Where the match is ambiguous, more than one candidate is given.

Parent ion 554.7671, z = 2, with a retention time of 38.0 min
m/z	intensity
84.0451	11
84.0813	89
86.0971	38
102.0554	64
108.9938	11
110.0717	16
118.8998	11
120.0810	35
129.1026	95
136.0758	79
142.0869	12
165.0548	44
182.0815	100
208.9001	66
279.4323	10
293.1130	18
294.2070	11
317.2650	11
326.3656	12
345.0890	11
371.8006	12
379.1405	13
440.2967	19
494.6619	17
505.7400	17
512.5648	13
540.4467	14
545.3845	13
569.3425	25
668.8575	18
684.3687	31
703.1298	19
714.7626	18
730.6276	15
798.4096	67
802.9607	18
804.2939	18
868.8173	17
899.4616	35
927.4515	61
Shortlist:
1) ARVIEDNEY (99%)
PTMs: none | Formula: C47H73N13O18 | Calculated mass: 1107.5197 Da | Error: -0.0 ppm | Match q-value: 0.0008 | Measured neutral mass: 1107.520 Da | Order taken from the database: A1-I4
What each peak is:
182.0815 → y1
440.2967 → b4
569.3425 → b5
684.3687 → b6
798.4096 → b7
927.4515 → b8
293.1130 → y2-H2O
899.4616 → a8
84.0451 → immonium E-H2O
86.0971 → immonium L/I
102.0554 → immonium E
136.0758 → immonium Y

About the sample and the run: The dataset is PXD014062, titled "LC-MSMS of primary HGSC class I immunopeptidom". The sample is from Homo sapiens. The peptides under study were measured in the absence of a protease digestion step. Recorded on Q Exactive HF.